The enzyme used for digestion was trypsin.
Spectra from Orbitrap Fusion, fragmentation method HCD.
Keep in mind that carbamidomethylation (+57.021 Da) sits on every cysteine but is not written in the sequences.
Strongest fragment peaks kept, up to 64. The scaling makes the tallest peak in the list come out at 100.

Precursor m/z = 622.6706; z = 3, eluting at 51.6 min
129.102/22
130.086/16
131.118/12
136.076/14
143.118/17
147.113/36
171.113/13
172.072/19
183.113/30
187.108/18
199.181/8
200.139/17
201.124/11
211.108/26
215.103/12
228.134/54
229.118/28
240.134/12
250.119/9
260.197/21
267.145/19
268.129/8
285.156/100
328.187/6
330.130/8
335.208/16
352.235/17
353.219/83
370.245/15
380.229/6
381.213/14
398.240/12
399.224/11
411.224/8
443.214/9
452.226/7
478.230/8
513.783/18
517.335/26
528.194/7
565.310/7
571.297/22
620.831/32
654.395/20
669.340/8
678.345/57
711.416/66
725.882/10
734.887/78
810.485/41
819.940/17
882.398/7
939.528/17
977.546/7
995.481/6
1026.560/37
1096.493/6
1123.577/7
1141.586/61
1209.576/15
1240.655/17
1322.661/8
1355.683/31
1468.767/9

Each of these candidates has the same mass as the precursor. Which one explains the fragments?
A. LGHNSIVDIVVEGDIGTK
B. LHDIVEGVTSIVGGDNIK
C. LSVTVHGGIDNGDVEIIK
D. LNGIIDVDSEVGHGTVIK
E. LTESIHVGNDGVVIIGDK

(D)
Compare the matched b and y ions: 3 for A, 3 for B, 3 for C, 21 for D and 1 for E.

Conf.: confident
Peak identities:
147.113  y1
260.197  y2
517.335  y5
654.395  y6
711.416  y7
810.485  y8
939.528  y9
1026.560  y10
513.783  y10²⁺
1141.586  y11
571.297  y11²⁺
1240.655  y12
620.831  y12²⁺
1355.683  y13
678.345  y13²⁺
1468.767  y14
734.887  y14²⁺
819.940  y16²⁺
228.134  b2
285.156  b3
398.240  b4
129.102  y1-H2O
130.086  y1-NH3
1123.577  y11-H2O
669.340  y13-H2O²⁺
725.882  y14-H2O²⁺
211.108  b2-NH3
267.145  b3-H2O
268.129  b3-NH3
380.229  b4-H2O
381.213  b4-NH3
200.139  a2
370.245  a4
143.118  GI-CO internal
171.113  GI internal
172.072  NG internal
183.113  TV-H2O internal
187.108  DV-CO internal
201.124  TV internal
215.103  DV internal
229.118  ID internal
328.187  IDV internal
330.130  DVD internal
399.224  GIID internal
443.214  IDVD internal